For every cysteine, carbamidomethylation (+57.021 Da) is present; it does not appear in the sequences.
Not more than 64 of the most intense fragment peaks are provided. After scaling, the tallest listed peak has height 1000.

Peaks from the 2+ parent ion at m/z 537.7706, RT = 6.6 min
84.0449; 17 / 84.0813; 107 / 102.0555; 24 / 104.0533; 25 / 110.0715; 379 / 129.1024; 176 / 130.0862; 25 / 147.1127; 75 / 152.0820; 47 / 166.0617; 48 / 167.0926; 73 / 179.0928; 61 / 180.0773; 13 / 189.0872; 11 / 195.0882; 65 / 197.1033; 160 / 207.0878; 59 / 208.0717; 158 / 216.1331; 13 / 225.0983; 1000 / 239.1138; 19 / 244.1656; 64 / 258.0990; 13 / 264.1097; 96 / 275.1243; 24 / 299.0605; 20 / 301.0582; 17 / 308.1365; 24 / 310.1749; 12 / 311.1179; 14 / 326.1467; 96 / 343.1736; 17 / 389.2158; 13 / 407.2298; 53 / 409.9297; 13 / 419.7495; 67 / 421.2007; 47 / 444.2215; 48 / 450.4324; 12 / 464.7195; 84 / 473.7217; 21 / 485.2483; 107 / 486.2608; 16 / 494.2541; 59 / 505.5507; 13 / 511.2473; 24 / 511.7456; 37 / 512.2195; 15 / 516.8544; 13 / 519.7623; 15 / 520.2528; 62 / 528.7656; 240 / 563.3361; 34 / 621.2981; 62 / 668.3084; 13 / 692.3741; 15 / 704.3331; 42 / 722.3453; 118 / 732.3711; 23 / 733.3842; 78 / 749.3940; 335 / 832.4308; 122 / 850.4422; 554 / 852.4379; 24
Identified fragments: 147.1127 y1 +K; 310.1749 y2 +Y; 407.2298 y3 +P; 563.3361 y4 +R; 692.3741 y5 +E; 749.3940 y6 +G; 850.4422 y7 +T; 494.2541 y8++ +H; 225.0983 b2 +SH; 326.1467 b3 +T; 668.3084 b6 +GER; 464.7195 b8++ +PY; 129.1024 y1-H2O; 130.0862 y1-NH3; 389.2158 y3-H2O; 732.3711 y6-NH3; 832.4308 y7-H2O; 485.2483 y8-H2O++; 207.0878 b2-H2O; 308.1365 b3-H2O; 197.1033 a2; 528.7656 precursor-H2O++; 239.1138 internal-HT; 343.1736 internal-GER; 444.2215 internal-TGER; 84.0449 E-H2O immonium; 84.0813 K-NH3 immonium; 102.0555 E immonium; 110.0715 H immonium
Best match: SHTGERPYK, 0.99
PTMs: none
Formula: C46H71N15O15
Calculated monoisotopic mass: 1073.5254 Da
Error: +1.2 ppm
Explained intensity: 73%
Bond coverage: 8 of 8
Residues the ladder does not order: none

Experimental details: The biological material was derived from Homo sapiens. Sample details: strain: U2OS; treatment: hydroxyurea; time: 24 h; extract: His10-SUMO-2 conjugate purification (denaturing). Digested with trypsin. The technique used to fragment the peptides was HCD.